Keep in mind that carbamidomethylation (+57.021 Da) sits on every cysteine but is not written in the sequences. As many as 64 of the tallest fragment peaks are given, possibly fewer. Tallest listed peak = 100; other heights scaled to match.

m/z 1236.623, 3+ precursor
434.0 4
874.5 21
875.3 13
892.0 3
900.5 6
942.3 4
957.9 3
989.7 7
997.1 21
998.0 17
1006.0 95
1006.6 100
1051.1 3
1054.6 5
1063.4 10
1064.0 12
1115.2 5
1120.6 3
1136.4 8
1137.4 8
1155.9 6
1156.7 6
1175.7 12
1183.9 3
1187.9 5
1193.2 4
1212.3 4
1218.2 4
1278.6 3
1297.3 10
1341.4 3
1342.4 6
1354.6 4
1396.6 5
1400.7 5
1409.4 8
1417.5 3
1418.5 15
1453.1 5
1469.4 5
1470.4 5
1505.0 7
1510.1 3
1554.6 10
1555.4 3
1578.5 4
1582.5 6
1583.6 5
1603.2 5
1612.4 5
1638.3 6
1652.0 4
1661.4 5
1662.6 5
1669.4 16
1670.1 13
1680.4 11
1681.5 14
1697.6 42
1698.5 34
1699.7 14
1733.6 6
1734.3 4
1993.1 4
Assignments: 874.5 y8, 875.3 y8 M+1, 900.5 y16^2+, 997.1 y18-18^2+, 1006.0 y18^2+, 1063.4 y19^2+, 1115.2 b10, 1136.4 y10, 1183.9 y21^2+, 1297.3 y23^2+, 1341.4 b12, 1354.6 y24^2+, 1417.5 b25^2+, 1505.0 y27^2+, 1554.6 y28^2+ or a14, 1638.3 b29^2+, 1669.4 y30^2+, 1681.5 b30^2+, 1697.6 b15, 1698.5 b15 M+1
Peptide call: NQKDDVAQTDLLQIDPNFGSKEDFDSLLQSAKK (firm, 99%)
Mods: none
Intensity explained: 48%
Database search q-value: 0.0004
Source protein: Amino acid transporter heavy chain SLC3A2 (SLC3A2, P08195)
Location: 267-299
Taxon: Homo sapiens
Stretches of unproven order: N1-K3, D4-V6, A7-T9, Q13-I14, P16-N17, F18-D23, F24-D25, S26-Q29, A31-K33

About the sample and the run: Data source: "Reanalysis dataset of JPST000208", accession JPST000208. Sample species: Homo sapiens. Recorded for this sample: material: cultured cells; health: colorectal cancer; mixed cell lines: SW480 (non-metastatic) and SW620 (metastatic). Proteins were subjected to digestion with trypsin. Mass spectrometer used: LTQ Orbitrap Velos. MS2 resolution: low (0.5 m/z tolerance).